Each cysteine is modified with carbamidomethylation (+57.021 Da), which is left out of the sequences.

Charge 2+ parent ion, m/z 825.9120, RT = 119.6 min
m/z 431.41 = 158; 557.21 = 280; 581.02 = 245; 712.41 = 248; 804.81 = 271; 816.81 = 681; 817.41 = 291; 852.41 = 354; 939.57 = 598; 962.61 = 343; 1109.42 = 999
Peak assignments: 431.41 [y4], 712.41 [b7], 816.81 [prec-18(2+)], 852.41 [y7], 939.57 [y8], 962.61 [b9], 1109.42 [y10]
Peptide call: LSDLLGLSYEEAGQR (fairly high)
Molecular formula: C71H115N19O26 | Theoretical neutral mass: 1649.8261 Da | Bonds covered: 5 of 14 | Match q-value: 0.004 | Protein: UPF0251 protein dsmv_3770 (dsmv_3770, S7VDR5) | Position in protein: 44-58 | Taxon: Desulfococcus multivorans | Measured neutral mass: 1649.809 Da

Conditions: The origin of the sample is Desulfococcus multivorans DSM 2059. Proteogenomic study of how Desulfobacteraceae sulfate-reducing bacteria achieve nutritional versatility. Desulfococcus multivorans 1be1 was grown on many single substrates (17 conditions), and whole-cell soluble proteomes from three biological replicates per substrate were profiled by shotgun LC-MS/MS to find substrate-specific and constitutive proteins. The sample: strain: 1be1 (DSM 2059); material: cells; extract: whole-cell lysate, tryptic digest (soluble proteins, shotgun). Enzymatic digestion was performed using trypsin. MS used: Bruker Daltonics amaZon series. Fragment tolerance: 0.5 m/z.